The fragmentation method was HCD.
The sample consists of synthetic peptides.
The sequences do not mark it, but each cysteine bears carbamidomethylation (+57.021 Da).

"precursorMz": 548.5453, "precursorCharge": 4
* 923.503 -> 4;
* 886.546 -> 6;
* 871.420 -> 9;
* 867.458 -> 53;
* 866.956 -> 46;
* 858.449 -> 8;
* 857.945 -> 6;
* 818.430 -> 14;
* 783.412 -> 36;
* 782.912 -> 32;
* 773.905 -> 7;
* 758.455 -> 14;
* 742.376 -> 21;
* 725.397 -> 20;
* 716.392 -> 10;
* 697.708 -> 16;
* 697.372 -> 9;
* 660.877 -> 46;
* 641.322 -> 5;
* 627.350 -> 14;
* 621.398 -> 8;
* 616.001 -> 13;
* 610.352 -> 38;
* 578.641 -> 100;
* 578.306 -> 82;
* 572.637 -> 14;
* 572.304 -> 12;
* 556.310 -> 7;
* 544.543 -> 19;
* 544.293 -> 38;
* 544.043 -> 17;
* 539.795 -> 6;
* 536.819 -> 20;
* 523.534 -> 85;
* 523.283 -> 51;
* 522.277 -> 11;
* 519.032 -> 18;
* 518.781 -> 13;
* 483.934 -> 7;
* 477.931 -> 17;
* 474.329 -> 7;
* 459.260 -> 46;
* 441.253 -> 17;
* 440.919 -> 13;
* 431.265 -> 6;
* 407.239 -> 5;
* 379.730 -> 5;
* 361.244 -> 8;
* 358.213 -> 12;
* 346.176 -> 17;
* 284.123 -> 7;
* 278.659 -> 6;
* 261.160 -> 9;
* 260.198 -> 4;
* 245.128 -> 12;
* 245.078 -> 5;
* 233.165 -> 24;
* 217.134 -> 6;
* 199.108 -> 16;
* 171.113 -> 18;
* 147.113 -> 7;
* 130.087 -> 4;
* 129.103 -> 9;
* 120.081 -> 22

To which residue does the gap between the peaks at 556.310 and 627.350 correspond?
Gap 71.040: alanine (A), residue mass 71.037.

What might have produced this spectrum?
TPFLPADETFWKHFLTLK
Probability correct: 99%

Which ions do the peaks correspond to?
y14^3+ isotope 578.64
y17^4+ isotope 523.53
y14^3+ 578.31
y14^2+ isotope 867.46
y17^4+ 523.28
y10^2+ 660.88
b4 459.26
y14^2+ 866.96
precursor-NH3^4+ 544.29
y9^2+ 610.35
y12^2+ isotope 783.41
y12^2+ 782.91
internal FL-CO 233.17
imm(F) 120.08
b7 742.38
y11^2+ 725.40
y8^2+ 536.82
precursor-NH3^4+ isotope 544.54
a2 171.11
b4-H2O 441.25
precursor-H2O^4+ 544.04
b3 346.18
y17^3+ isotope 697.71
b2 199.11
y6 758.46
b6 627.35
y13^2+ 818.43
y10^3+ 440.92
y15^3+ 616.00
internal PF 245.13
y8^3+ 358.21
y12^3+ 522.28
y11-H2O^2+ 716.39
internal FL 261.16
y1-H2O 129.10
y17^3+ 697.37
b8 871.42
y14-NH3^2+ 858.45
y3 361.24
y5 621.40
y1 147.11
y4 474.33
y12-H2O^2+ 773.91
y11^3+ 483.93
internal PAD 284.12
b5 556.31
internal PF-CO 217.13
y7 886.55
y14-H2O^2+ 857.95
a4 431.27
y9^3+ 407.24
internal DE 245.08
y6^2+ 379.73
y2 260.20
y15^2+ 923.50
y1-NH3 130.09